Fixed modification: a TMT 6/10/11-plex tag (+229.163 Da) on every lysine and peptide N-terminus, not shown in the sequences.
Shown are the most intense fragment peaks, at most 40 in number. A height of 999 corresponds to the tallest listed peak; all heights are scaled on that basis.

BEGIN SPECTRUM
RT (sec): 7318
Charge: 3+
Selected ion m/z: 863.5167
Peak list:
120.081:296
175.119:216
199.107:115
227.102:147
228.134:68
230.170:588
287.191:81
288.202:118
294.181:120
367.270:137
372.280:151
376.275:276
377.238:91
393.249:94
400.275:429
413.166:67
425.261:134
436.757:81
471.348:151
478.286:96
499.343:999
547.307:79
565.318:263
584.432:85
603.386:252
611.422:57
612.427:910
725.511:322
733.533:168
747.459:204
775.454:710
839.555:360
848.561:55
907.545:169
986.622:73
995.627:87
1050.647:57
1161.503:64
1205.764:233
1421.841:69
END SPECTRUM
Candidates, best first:
1. FTSPLPPVVSEPIFDKK - 0.99
Modifications: only the fixed ones
Precursor mass error: +1.9 ppm
Share of listed intensity explained: 46%
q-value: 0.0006
Measured neutral mass: 2587.528 Da
What each peak is:
120.08	imm. F
230.17	cleaved tag
294.18	int(PPV)
367.27	y2^2
376.28	y1
377.24	b1
393.25	int(PPVV)
478.29	b2
547.31	b3-H2O
565.32	b3
603.39	y6^2
733.53	y2
747.46	a5
775.45	b5
848.56	y3
907.55	y12^2
995.63	y4
1205.76	y6
1421.84	y8

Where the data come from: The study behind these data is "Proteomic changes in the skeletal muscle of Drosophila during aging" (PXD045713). The origin of the sample is Drosophila melanogaster. Conditions of this sample: run type: fraction series; strain: w1118; material: thorax (skeletal muscle), male; mixed conditions: age 1 week and 8 weeks; fraction: 7. Digestion enzyme: trypsin. Peptides were fragmented with HCD and the spectra were recorded on Orbitrap Fusion.